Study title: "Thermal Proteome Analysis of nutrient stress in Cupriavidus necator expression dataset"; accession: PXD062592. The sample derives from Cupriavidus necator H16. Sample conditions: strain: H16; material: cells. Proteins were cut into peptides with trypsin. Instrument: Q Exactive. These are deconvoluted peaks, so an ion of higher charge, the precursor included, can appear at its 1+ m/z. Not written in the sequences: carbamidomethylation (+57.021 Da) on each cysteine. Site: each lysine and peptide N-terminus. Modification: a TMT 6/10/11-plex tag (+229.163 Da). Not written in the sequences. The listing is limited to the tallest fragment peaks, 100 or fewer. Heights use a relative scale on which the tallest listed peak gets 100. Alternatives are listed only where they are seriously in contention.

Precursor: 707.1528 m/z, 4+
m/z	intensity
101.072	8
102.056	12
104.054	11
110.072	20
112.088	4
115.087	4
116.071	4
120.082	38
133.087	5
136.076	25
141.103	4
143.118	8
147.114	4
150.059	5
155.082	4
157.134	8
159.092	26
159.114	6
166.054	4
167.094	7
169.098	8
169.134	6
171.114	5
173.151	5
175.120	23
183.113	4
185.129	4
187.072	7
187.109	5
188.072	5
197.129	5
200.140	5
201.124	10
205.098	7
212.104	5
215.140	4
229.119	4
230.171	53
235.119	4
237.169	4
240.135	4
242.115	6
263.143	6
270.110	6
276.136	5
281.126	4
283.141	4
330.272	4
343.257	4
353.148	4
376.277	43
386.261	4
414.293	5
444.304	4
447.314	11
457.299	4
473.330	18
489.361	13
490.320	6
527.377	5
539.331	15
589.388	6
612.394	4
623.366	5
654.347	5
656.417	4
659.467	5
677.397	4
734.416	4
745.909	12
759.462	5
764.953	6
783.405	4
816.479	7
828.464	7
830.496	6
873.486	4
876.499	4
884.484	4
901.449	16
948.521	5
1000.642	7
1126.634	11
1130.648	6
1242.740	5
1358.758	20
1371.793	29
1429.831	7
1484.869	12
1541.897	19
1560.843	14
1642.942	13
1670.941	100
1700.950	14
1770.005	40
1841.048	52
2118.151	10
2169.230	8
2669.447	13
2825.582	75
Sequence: no confident match
Neutral mass: 2824.582 Da